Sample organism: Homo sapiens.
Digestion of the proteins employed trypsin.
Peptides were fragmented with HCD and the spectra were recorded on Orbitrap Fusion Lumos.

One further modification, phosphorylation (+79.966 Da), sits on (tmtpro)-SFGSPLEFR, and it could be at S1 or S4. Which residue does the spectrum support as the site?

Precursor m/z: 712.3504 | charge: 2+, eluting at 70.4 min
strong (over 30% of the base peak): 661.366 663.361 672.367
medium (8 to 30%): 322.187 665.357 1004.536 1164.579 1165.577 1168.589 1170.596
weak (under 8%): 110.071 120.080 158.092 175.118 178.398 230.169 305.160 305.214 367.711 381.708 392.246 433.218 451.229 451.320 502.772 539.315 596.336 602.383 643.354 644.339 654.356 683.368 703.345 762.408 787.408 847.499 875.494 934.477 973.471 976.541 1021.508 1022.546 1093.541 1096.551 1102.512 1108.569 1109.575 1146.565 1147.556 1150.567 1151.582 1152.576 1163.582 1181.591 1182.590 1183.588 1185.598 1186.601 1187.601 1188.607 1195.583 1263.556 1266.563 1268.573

It sits on S4: (tmtpro)-SFGS(ph)PLEFR. The site that agrees with b1 at 392.246, b2 at 539.315 and b3 at 596.336 is S4 and not S1.

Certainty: near certain, 99%
Fragment assignments:
120.080 → immonium F
158.092 → y1-NH3
175.118 → y1
305.160 → y2-NH3
305.214 → whole tag
322.187 → y2
392.246 → b1
433.218 → y3-H2O
451.229 → y3
539.315 → b2
596.336 → b3
643.354 → y5-H2O
644.339 → y5-NH3
661.366 → y5
663.361 → prec-H3PO4++
665.357 → b4-H3PO4
703.345 → prec-H2O++
762.408 → b5-H3PO4
787.408 → y7-H3PO4
875.494 → b6-H3PO4
934.477 → y8-H3PO4
973.471 → b6
1004.536 → b7-H3PO4
1102.512 → b7